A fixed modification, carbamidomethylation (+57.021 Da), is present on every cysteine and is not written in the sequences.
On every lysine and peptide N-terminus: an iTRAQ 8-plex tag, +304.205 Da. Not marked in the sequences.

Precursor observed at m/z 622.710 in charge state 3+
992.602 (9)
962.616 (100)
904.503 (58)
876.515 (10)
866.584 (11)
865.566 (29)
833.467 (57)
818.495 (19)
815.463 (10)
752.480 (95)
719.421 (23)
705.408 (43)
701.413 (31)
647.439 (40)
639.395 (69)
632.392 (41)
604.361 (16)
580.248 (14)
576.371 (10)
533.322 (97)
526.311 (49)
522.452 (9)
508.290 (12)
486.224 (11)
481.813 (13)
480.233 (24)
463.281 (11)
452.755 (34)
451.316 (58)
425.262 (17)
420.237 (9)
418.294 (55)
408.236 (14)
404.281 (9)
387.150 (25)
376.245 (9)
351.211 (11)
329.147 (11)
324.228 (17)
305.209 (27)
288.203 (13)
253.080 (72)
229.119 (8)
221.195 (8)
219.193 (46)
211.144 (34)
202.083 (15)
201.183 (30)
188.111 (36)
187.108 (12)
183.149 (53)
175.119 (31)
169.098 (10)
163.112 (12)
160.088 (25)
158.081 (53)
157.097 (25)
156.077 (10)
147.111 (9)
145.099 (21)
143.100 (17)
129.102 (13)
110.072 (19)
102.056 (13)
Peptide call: IDVSNAPILITHLR - firm, 99%
Modifications: only the fixed ones; Theoretical neutral mass: 1865.1041 Da; Cleavages seen: 13 of 13; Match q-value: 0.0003; Protein match: Ribosomal RNA-processing protein 42 (C7M84_017432, A0A3R7LUG2); Protein positions: 192-205; Organism: Penaeus vannamei; Order not fixed by the main ion series: none
Fragment annotation: 175.119: y(1)+; 288.203: y(2)+; 425.262: y(3)+; 526.311: y(4)+; 639.395: y(5)+; 752.480: y(6)+; 865.566: y(7)+; 962.616: y(8)+; 481.813: y(8)++; 418.294: b(1)+; 533.322: b(2)+; 632.392: b(3)+; 719.421: b(4)+; 833.467: b(5)+; 904.503: b(6)+; 408.236: y(3)-NH3+; 701.413: b(4)-H2O+; 815.463: b(5)-H2O+; 876.515: a(6)+; 169.098: AP internal; 183.149: PI-CO internal; 187.108: VS internal; 202.083: SN internal; 211.144: PI internal; 324.228: PIL internal; 110.072: immonium H

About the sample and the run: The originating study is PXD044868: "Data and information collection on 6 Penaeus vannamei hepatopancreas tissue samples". Taxonomy: Penaeus vannamei. Experimental condition: material: hepatopancreas; treatment: white spot syndrome virus infection; time: 12 h post infection. Proteolysis was carried out with trypsin. The mass spectrometer was Q Exactive HF.